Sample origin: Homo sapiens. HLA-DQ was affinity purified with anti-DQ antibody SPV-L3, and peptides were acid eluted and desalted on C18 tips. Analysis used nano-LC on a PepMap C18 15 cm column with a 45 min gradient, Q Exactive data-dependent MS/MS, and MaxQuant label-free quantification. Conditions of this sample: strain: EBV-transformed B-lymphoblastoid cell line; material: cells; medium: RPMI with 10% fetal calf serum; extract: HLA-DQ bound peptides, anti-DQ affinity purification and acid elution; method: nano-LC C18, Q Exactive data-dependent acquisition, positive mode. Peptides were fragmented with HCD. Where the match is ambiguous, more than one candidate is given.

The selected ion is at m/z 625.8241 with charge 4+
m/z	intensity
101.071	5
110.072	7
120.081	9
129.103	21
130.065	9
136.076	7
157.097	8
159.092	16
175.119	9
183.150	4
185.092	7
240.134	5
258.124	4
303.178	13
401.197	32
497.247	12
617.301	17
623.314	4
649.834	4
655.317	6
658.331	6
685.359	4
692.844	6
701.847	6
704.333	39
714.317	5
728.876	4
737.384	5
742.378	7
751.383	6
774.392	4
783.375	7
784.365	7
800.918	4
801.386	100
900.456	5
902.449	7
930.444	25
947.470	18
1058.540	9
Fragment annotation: 175.119 = y1 +R | 303.178 = y2 +Q | 617.301 = y5 +GQE | 704.333 = y6 +S | 801.386 = y7 +P | 401.197 = y7(2+) | 900.456 = y8 +V | 497.247 = b5 | 655.317 = b7 +GT | 930.444 = b9 +FQ | 1058.540 = b10 +K | 658.331 = b12(2+) +WA | 701.847 = b13(2+) +S | 751.383 = b14(2+) +V | 800.918 = b15(2+) +V | 783.375 = y7-18 | 692.844 = b13-18(2+) | 742.378 = b14-18(2+) | 902.449 = a9 | 157.097 = internal PS-28 | 185.092 = internal PS | 258.124 = internal WA | 101.071 = immonium Q | 120.081 = immonium F | 159.092 = immonium W
Putative peptide: RPAGDGTFQKWASVVVPSGQEQR, secure
Monoisotopic mass: 2499.2619 Da; Precursor error: +2.2 ppm